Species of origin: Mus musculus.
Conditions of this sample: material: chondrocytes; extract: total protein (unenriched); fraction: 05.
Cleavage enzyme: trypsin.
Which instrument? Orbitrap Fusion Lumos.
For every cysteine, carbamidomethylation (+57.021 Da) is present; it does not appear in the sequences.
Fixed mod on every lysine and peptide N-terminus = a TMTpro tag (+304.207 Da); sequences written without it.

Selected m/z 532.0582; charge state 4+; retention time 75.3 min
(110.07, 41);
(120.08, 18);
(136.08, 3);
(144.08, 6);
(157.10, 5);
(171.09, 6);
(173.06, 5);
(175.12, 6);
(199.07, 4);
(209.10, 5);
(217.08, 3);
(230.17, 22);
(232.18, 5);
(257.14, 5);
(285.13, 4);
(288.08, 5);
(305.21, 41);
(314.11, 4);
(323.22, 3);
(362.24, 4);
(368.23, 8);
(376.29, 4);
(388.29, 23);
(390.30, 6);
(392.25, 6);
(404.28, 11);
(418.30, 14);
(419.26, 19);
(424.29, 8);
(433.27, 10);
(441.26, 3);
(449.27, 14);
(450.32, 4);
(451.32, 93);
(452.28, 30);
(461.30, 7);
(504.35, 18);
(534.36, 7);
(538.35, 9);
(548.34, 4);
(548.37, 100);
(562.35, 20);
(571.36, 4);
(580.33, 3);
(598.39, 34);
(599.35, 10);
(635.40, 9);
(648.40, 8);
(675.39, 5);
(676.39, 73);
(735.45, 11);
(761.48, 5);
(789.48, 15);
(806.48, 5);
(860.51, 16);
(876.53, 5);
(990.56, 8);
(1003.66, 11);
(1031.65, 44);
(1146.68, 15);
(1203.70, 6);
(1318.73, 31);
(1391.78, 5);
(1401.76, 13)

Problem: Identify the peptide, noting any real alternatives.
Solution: FFKN(deam)GDTASPK [confident]

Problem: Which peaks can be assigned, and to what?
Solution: imm(F) (120.08), internal N(deam)G (173.06), internal DT-18 (199.07), internal DT (217.08), internal N(deam)GD (288.08), cleaved tag (305.21), a(1) (424.29), y(1) (451.32), b(1) (452.28), internal KN(deam) (548.34), y(2) (548.37), a(2) (571.36), b(2) (599.35), y(3) (635.40), y(5)-18 (789.48), a(3) (1003.66), b(3) (1031.65), b(4) (1146.68), b(5) (1203.70), b(6) (1318.73), b(7)-18 (1401.76)

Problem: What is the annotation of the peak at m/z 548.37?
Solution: The peak at m/z 548.37 is y(2): the last 2 residues (PK), charge 1+.